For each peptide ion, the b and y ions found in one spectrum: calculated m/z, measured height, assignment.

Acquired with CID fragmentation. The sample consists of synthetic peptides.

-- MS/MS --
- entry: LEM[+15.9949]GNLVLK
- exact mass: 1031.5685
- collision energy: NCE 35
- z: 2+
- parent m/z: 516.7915
|m/z|Height|annotation|
|:---|:---|:---|
|919.492|6|y8|
|886.470|7|b8|
|790.449|100|y7|
|773.386|8|b7|
|674.318|3|b6|
|643.414|37|y6|
|586.392|3|y5|
|561.234|1|b5|
|472.349|5|y4|
|460.250|18|y8++|
|447.191|1|b4|
|395.728|17|y7++|
|390.169|7|b3|
|359.265|7|y3|
|260.197|9|y2|
|243.134|27|b2|
|147.113|1|y1|

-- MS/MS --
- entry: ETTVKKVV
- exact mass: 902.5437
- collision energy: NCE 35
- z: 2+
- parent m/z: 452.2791
|m/z|Height|annotation|
|:---|:---|:---|
|786.472|19|b7|
|687.404|24|b6|
|673.461|82|y6|
|572.413|19|y5|
|559.309|3|b5|
|473.345|23|y4|
|431.214|4|b4|
|393.740|100|b7++|
|387.758|9|y7++|
|345.250|16|y3|
|344.205|3|b6++|
|337.234|60|y6++|
|332.145|10|b3|
|286.710|1|y5++|
|231.098|52|b2|
|217.155|15|y2|

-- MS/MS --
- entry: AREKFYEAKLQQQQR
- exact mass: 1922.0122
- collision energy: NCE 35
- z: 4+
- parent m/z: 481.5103
|m/z|Height|annotation|
|:---|:---|:---|
|999.569|3|y8|
|995.495|3|b8|
|928.532|3|y7|
|924.457|3|b7|
|810.928|3|b13++|
|800.437|26|y6|
|795.415|3|b6|
|783.923|4|y12++|
|746.899|4|b12++|
|719.875|27|y11++|
|687.353|26|y5|
|682.870|10|b11++|
|646.341|100|y10++|
|632.352|17|b5|
|618.840|12|b10++|
|617.999|26|y14+++|
|583.641|4|b14+++|
|565.965|82|y13+++|
|564.810|81|y9++|
|562.298|15|b9++|
|559.295|51|y4|
|540.955|13|b13+++|
|522.951|3|y12+++|
|500.288|76|y8++|
|498.251|14|b8++|
|485.283|67|b4|
|464.770|10|y7++|
|462.732|5|b7++|
|455.582|5|b11+++|
|431.236|49|y3|
|412.896|12|b10+++|
|400.722|4|y6++|
|398.211|24|b6++|
|376.876|4|y9+++|
|375.201|12|b9+++|
|357.188|21|b3|
|316.679|58|b5++|
|308.824|27|b7+++|
|303.178|28|y2|
|265.810|8|b6+++|
|243.145|3|b4++|
|228.146|9|b2|
|211.455|12|b5+++|
|175.119|6|y1|

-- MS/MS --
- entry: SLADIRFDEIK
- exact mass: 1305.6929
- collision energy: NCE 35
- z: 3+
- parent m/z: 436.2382
|m/z|Height|annotation|
|:---|:---|:---|
|610.338|2|y10++|
|553.796|100|y9++|
|524.259|2|b9++|
|518.277|3|y8++|
|460.764|22|y7++|
|387.187|4|b4|
|260.197|2|y2|
|201.123|9|b2|